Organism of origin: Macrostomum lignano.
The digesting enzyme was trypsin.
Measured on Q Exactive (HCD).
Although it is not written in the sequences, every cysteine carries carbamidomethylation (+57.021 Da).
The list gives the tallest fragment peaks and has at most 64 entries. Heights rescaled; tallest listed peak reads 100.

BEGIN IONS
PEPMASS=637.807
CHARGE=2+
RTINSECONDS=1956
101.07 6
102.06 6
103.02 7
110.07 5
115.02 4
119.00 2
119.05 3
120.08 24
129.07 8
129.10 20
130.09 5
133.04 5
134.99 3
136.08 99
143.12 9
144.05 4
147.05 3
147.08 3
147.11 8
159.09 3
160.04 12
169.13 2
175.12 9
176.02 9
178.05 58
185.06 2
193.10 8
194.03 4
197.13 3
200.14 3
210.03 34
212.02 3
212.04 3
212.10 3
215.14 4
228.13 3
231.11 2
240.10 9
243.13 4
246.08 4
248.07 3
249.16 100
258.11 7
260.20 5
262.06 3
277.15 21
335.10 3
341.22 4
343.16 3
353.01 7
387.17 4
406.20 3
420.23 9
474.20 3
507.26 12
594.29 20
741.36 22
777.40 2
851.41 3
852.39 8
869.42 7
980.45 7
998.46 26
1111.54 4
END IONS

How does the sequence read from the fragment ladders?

The precursor ion (m/z 637.807, charge 2+) has a neutral mass of 1273.599 Da.

With water plus a proton (19.018) as the starting point, the y ladder from the C-terminus reads:
y1 147.11: +128.09 = K
y2 260.20: +113.09 = L/I
y3 420.23: +160.03 = C(+57.02)
y4 507.26: +87.03 = S
y5 594.29: +87.03 = S
y6 741.36: +147.07 = F
y7 869.42: +128.06 = Q
y8 998.46: +129.04 = E
y9 1111.54: +113.08 = L/I
From the final y ion to the whole peptide (MH+): 163.07 = Y

Starting from a proton (1.007), the b series reads from the N-terminus:
b2 277.15: +276.14 = a mass that would fit L/I + Y
b3 406.20: +129.05 = E

Result: YIEQFSSCLK, 1273.601 Da (calculated). The masses do not tell L from I, so that choice is not read from the ladders.

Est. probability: 0.99
Ion assignments: {"147.11": "y1", "260.20": "y2", "420.23": "y3", "507.26": "y4", "594.29": "y5", "741.36": "y6", "869.42": "y7", "998.46": "y8", "1111.54": "y9", "277.15": "b2", "406.20": "b3", "129.10": "y1-H2O", "130.09": "y1-NH3", "851.41": "y7-H2O", "852.39": "y7-NH3", "980.45": "y8-H2O", "249.16": "a2", "215.14": "internal IE-CO", "240.10": "internal EQ-H2O", "243.13": "internal IE", "248.07": "internal SC", "258.11": "internal EQ", "335.10": "internal SSC", "101.07": "imm Q", "102.06": "imm E", "120.08": "imm F", "133.04": "imm C(cam)", "136.08": "imm Y"}